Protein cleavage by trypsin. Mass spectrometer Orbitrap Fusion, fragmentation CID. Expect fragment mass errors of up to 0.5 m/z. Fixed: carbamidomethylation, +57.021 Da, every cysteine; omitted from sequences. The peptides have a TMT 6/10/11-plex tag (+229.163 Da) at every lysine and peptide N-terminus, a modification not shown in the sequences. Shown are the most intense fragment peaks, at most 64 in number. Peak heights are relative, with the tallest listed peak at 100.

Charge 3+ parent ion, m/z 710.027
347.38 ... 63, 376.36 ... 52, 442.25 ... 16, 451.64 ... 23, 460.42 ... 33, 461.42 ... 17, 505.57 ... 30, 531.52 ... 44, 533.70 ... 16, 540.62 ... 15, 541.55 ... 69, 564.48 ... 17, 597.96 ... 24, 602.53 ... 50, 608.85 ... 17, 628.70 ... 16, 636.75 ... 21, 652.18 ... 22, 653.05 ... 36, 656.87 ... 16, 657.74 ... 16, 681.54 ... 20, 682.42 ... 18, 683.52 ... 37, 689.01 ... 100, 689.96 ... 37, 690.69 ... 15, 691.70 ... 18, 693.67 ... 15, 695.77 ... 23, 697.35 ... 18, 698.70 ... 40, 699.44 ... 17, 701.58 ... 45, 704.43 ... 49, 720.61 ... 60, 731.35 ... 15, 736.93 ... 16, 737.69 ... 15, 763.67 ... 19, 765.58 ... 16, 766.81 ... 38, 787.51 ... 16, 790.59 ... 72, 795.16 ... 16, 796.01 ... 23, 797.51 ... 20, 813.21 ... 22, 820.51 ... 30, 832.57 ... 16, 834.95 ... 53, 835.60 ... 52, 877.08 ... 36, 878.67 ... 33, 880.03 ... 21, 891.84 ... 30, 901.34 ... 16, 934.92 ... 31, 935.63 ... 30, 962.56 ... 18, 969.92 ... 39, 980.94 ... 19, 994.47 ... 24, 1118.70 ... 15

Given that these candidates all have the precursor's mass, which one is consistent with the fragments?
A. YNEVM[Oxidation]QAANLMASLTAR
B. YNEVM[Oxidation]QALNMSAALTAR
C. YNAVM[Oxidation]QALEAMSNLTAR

The peptide is YNEVM[Oxidation]QALNMSAALTAR (B). Matched b and y ion counts: 5 for A, 10 for B and 3 for C.

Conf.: almost certain, 99%
Assignments: 347.38 y3, 460.42 y4, 531.52 y5, 597.96 b8++, 602.53 y6, 704.43 p-H2O+++, 720.61 b10++, 790.59 b12-H2O++, 820.51 y8, 834.95 b13++, 891.84 b14++, 1118.70 y11